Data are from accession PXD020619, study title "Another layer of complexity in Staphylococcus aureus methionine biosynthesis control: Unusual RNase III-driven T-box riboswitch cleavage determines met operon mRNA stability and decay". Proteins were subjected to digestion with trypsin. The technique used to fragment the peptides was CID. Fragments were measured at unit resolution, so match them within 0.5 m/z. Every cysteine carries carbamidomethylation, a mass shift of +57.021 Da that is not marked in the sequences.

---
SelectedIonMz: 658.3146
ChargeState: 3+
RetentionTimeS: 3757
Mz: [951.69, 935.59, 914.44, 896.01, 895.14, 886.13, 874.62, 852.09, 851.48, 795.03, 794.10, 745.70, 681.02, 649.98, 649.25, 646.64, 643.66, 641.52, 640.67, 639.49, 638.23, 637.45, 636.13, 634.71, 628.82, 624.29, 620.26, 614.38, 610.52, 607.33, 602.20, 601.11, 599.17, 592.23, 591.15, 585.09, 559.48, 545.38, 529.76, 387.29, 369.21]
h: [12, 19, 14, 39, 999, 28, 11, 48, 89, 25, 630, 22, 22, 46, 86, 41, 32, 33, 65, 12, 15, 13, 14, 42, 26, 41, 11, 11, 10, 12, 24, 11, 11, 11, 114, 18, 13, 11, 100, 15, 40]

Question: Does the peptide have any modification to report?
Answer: Yes. Modification entry: a heavy SILAC label on K12 and a heavy SILAC label on K16.

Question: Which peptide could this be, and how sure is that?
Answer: ALSDPEFNEQYK[+8.0142]EQMK[+8.0142] (high)

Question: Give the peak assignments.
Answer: {"b4-H2O+": 369.21, "y12+++": 529.76, "y14-H2O+++": 591.15, "y10++": 681.02, "y11++": 745.70, "y12++": 794.10, "y13++": 851.48, "y14++": 895.14}

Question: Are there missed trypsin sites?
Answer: No missed cleavages.

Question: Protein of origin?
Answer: Thymidylate synthase (thyA, A6QGX8), residues 111 to 126.